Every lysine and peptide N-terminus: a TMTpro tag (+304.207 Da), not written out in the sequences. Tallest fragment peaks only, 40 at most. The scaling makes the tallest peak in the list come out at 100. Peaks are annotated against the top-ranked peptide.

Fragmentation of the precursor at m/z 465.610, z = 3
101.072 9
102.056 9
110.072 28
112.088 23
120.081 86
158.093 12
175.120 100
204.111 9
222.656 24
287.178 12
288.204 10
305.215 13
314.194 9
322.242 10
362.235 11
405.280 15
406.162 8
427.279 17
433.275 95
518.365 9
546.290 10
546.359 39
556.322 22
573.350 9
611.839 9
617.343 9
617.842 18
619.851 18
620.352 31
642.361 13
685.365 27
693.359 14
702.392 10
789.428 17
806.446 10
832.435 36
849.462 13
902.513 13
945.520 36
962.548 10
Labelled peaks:
- 101.072: Q immonium
- 102.056: E immonium
- 112.088: R-NH3 immonium
- 120.081: F immonium
- 158.093: y1-NH3+
- 175.120: y1+
- 222.656: y3++
- 287.178: y4++
- 305.215: cleaved tag
- 314.194: y2-NH3+
- 405.280: a1+
- 406.162: internal FEE
- 427.279: y3-NH3+
- 433.275: b1+
- 518.365: a2+
- 546.359: b2+
- 556.322: y4-NH3+
- 573.350: y4+
- 685.365: y5-NH3+
- 702.392: y5+
- 832.435: y6-NH3+
- 849.462: y6+
- 945.520: y7-NH3+
- 962.548: y7+
Peptide call: QLFEELRR
Confidence: very strong, 99%
Mods: only the fixed ones
Formula: C56[13C]7H104N16[15N]2O17
Monoisotopic mass: 1393.8002 Da
Bonds covered: 6 of 7
Precursor neutral mass: 1393.808 Da

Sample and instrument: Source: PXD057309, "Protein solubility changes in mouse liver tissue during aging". Sample species: Mus musculus. The study examines how protein solubility changes in mouse liver with age, profiling soluble and insoluble (insolubilome) protein fractions. Liver tissue fractions from mice of different ages were TMT 18-plex labelled, pooled and fractionated, so each run holds all conditions. Protease used: trypsin. The mass spectrometer used was Orbitrap Exploris 480, with HCD as the fragmentation method.